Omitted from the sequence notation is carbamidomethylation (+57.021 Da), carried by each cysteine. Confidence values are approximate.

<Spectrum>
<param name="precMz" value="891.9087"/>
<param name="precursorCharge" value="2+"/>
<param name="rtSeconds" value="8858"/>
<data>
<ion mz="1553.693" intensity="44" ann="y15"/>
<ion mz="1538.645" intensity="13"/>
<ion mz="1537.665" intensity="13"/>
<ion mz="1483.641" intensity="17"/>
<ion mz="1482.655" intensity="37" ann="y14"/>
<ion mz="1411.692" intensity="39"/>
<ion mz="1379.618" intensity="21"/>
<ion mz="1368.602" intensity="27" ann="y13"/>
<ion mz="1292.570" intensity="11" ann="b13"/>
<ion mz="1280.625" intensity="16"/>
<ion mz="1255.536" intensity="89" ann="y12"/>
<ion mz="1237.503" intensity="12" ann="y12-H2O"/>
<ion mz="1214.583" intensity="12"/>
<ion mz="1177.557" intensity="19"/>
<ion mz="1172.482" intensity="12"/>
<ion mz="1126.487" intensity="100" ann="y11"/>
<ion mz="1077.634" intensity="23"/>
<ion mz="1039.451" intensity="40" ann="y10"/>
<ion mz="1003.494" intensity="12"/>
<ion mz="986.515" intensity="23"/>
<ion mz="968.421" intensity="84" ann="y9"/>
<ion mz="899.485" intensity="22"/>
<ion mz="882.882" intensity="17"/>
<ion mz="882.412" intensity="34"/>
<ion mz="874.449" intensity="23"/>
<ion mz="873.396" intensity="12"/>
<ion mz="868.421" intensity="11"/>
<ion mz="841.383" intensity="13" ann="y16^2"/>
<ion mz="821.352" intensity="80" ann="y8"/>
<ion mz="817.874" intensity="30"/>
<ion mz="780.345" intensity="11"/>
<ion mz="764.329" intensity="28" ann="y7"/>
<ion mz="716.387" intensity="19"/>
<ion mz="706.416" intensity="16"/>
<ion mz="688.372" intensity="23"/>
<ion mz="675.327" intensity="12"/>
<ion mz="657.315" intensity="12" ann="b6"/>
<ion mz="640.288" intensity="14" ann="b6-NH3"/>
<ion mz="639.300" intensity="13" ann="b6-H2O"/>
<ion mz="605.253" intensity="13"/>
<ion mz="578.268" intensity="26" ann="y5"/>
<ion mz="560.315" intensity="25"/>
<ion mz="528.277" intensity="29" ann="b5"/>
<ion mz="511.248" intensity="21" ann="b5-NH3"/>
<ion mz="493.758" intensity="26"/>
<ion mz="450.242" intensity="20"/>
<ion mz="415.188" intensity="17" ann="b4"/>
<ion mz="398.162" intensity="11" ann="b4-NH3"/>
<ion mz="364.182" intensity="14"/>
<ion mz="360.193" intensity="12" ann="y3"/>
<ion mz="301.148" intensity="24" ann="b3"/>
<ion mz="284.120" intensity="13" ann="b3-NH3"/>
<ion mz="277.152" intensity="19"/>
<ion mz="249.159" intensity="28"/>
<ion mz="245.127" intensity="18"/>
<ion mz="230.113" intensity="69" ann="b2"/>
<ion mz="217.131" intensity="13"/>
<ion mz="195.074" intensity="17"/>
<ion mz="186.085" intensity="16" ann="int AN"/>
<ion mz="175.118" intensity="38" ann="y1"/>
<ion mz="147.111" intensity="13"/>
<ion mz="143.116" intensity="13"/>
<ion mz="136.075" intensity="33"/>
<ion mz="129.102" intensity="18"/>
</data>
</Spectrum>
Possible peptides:
1) TQANLESAFGGESMANR: 0.99
Molecular formula: C72H115N23O28S | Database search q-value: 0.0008

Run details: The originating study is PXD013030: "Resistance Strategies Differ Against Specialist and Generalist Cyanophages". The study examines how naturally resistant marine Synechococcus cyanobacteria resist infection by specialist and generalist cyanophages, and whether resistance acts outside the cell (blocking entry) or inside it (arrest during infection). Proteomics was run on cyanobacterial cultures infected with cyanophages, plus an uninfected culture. The sample: organism: Synechococcus; treatment: cyanophage infection. Enzyme used for proteolysis: trypsin. Instrument = Q Exactive; fragmentation = HCD.